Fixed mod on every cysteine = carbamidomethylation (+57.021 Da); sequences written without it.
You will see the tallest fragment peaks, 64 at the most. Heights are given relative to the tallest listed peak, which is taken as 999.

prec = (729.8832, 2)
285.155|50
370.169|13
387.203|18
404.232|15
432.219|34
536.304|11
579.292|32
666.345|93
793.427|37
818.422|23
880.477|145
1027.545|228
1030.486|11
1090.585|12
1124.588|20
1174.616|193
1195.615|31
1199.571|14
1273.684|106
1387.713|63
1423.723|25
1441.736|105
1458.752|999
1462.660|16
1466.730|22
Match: ANVFFK[hydroxyisobutyryl]NYEIK (confidence 90%)
Formula: C70H103N15O19 | Error: -2.5 ppm | Bonds covered: 7 of 10 | From protein: Actin-related protein 2/3 complex subunit 3 (Arpc3, Q9JM76) | Species: Mus musculus | Neutral mass: 1457.752 Da | Order not fixed by the main ion series: N7-E9, I10-K11
Peak assignments: 285.155 = b3 | 404.232 = a4 | 432.219 = b4 | 579.292 = b5 | 666.345 = y5 | 793.427 = b6 | 880.477 = y6 | 1027.545 = y7 | 1174.616 = y8 | 1199.571 = b9 | 1273.684 = y9 | 1387.713 = y10 | 1458.752 = parent

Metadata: The biological source of the sample is Mus musculus. Experimental condition: material: kidney. For digestion, trypsin was used. MS used: timsTOF Pro. Note that fragments of known charge are reported as if singly charged.